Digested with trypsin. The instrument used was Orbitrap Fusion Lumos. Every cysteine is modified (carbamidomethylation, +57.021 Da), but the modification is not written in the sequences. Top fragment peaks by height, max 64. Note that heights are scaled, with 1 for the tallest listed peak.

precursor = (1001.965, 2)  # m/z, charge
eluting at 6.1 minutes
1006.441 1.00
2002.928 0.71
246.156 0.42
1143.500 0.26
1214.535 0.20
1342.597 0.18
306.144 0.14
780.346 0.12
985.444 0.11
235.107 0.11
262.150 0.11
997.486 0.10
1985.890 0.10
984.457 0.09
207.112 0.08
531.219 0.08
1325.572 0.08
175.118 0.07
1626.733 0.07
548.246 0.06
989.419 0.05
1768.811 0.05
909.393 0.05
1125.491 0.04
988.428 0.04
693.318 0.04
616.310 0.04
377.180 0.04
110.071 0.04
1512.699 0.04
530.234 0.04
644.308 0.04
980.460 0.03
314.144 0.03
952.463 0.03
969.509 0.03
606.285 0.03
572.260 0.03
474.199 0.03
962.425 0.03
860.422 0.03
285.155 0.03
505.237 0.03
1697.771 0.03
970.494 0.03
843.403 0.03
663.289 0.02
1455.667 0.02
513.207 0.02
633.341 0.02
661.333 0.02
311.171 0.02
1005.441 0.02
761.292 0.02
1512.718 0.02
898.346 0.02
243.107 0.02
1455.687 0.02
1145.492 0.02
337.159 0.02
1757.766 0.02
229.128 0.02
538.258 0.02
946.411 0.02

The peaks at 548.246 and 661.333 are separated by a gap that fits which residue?
A difference of 113.087 is observed; it matches leucine or isoleucine (L/I), residue mass 113.084.

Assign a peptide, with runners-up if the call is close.
1. SFAANGIQAHPESSTGSDAR, probability 99%

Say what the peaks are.
110.07 (imm. H), 175.12 (y1), 207.11 (a2), 229.13 (y2-NH3), 235.11 (b2), 243.11 (internal-ANG), 246.16 (y2), 285.16 (internal-NGI), 306.14 (b3), 314.14 (internal-AANG), 337.16 (internal-QAH), 377.18 (b4), 474.20 (b5-NH3), 505.24 (y5), 530.23 (b6-H2O), 531.22 (b6-NH3), 548.25 (b6), 572.26 (y11²⁺), 606.29 (y6), 644.31 (b7-NH3), 661.33 (b7), 663.29 (y13-NH3²⁺), 693.32 (y7), 780.35 (y8), 843.40 (b9-NH3), 860.42 (b9), 909.39 (y9), 980.46 (b10-NH3), 988.43 (y10-H2O), 989.42 (y10-NH3), 997.49 (b10), 1006.44 (y10), 1125.49 (y11-H2O), 1143.50 (y11), 1214.54 (y12), 1325.57 (y13-NH3), 1342.60 (y13), 1455.69 (y14), 1512.70 (y15), 1626.73 (y16), 1697.77 (y17), 1757.77 (b18), 1768.81 (y18), 2002.93 (precursor)

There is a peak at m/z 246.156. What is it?
The peak at m/z 246.156 is y2: the last 2 residues (AR), charge 1+.